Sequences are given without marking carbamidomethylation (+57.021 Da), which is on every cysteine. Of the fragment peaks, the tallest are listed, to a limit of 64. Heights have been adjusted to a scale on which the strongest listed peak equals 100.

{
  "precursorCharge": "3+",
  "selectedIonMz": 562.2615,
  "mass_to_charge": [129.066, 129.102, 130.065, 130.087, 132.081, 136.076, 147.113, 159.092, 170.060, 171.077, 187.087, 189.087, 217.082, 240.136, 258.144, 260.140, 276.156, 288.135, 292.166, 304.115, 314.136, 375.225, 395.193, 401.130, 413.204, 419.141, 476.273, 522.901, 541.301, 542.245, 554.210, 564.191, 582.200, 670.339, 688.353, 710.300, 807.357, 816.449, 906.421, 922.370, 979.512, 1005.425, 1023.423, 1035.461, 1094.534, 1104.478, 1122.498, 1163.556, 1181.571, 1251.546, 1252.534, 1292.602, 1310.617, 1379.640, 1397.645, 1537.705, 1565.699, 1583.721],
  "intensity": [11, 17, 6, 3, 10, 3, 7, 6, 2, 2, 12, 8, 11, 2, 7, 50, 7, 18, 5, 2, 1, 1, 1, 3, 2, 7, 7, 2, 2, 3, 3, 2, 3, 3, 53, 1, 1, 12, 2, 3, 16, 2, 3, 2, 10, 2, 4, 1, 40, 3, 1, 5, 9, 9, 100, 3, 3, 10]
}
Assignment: TWSESDYKPDTVEK
How sure: 0.99
Modifications: none | Precursor error: -0.1 ppm | Bonds covered: 12 of 13 | Measured neutral mass: 1683.763 Da
Matched peaks: 129.102 = y1-H2O, 130.087 = y1-NH3, 136.076 = imm. Y, 147.113 = y1, 159.092 = imm. W, 189.087 = int. SE-CO, 217.082 = int. SE, 258.144 = y2-H2O, 260.140 = a2, 276.156 = y2, 288.135 = b2, 292.166 = int. YK, 304.115 = int. SES, 314.136 = int. PDT, 375.225 = y3, 413.204 = int. PDTV, 419.141 = int. SESD, 476.273 = y4, 542.245 = int. PDTVE, 670.339 = y6-H2O, 688.353 = y6, 816.449 = y7, 979.512 = y8, 1094.534 = y9, 1163.556 = y10-H2O, 1181.571 = y10, 1292.602 = y11-H2O, 1310.617 = y11, 1379.640 = y12-H2O, 1397.645 = y12, 1583.721 = y13

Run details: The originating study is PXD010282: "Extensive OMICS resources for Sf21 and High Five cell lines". The study's record names Spodoptera frugiperda and Trichoplusia ni. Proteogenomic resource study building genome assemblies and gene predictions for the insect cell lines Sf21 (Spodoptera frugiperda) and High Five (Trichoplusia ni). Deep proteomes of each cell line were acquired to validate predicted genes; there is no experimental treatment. Sample details: strain: High Five; material: cells; extract: tryptic peptides, high pH reversed-phase prefractionated; method: MaxQuant Andromeda peak list, HCD FTMS. enzyme=trypsin. The software merged each recognised isotope cluster into one peak at charge 1.